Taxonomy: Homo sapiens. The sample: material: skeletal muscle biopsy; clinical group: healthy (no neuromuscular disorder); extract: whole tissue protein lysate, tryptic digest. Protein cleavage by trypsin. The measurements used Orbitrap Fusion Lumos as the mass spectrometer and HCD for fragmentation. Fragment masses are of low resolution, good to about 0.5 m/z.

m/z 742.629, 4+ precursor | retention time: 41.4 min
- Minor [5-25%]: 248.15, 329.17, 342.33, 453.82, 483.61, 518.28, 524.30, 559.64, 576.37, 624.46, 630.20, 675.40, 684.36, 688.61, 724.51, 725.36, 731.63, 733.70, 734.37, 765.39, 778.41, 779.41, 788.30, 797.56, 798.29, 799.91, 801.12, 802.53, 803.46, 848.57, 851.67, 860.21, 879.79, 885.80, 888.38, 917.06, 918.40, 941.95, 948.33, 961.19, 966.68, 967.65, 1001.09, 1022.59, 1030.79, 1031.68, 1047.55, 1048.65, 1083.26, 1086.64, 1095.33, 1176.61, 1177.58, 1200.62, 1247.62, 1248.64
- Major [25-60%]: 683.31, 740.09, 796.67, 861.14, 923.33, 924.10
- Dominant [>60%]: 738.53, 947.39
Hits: {"KALQEAHQQ[+0.9840]TLDDLQAEEDKVNTLTK": "50%", "KALQEAHQQTLDDLQ[+0.9840]AEEDKVNTLTK": "20%", "KALQEAHQ[+0.9840]QTLDDLQAEEDKVNTLTK": "10%", "KALQ[+0.9840]EAHQQTLDDLQAEEDKVNTLTK": "10%"}
Same sequence; the site is what is uncertain.
Observed mass: 2966.487 Da
Peak labels for the first candidate:
- 248.15: y2
- 453.82: b8++
- 518.28: b9++
- 524.30: y9++
- 576.37: y5
- 624.46: y11++ or b6-NH3
- 675.40: y6
- 683.31: b12++
- 738.53: p-H2O++++
- 740.09: b13++
- 778.41: b7
- 802.53: y14++
- 803.46: y7
- 860.21: y15++
- 861.14: b15++
- 918.40: y8
- 947.39: y25+++
- 961.19: b17++
- 1031.68: y18++
- 1047.55: y9
- 1048.65: y9 isotope
- 1083.26: b19++
- 1176.61: y10
- 1177.58: y10 isotope
- 1247.62: y11
- 1248.64: y11 isotope